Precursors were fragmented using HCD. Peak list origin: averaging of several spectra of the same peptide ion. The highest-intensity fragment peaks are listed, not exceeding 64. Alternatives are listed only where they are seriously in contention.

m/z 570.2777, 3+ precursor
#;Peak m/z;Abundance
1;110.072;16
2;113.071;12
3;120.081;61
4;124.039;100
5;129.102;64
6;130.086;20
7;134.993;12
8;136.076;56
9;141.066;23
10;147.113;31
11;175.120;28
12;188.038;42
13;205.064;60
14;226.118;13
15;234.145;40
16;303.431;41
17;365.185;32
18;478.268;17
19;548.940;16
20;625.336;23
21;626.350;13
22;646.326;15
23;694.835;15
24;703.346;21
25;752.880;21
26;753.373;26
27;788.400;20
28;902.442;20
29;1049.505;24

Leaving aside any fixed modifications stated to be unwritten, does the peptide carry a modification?
The answer is yes: oxidation on M2.

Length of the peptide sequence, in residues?
14 residues long.

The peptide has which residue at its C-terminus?
Lysine (K).

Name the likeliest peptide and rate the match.
GM[+15.9949]VNNKFNYFIMSK
Estimated confidence: high

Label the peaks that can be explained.
120.081: imm(F), 129.102: y1-H2O, 130.086: y1-NH3, 136.076: imm(Y), 141.066: b2-CH4SO, 147.113: y1, 205.064: b2, 234.145: y2, 365.185: y3, 478.268: y4, 548.940: precursor-CH4SO+++, 625.336: y5, 626.350: y5 13C, 646.326: y10++, 694.835: y11-NH3++, 703.346: y11++, 752.880: y12++, 753.373: y12++ 13C, 788.400: y6, 902.442: y7, 1049.505: y8

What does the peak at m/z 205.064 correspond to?
The identity of the m/z 205.064 peak is b2: the first 2 residues (GM), charge 1+.

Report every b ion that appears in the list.
b2.

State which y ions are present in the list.
y1, y2, y3, y4, y5, y6, y7, y8, y10, y11 and y12.

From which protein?
Phosphoribosylaminoimidazole-succinocarboxamide synthase (purC, P0A7D7), residues 47 to 60.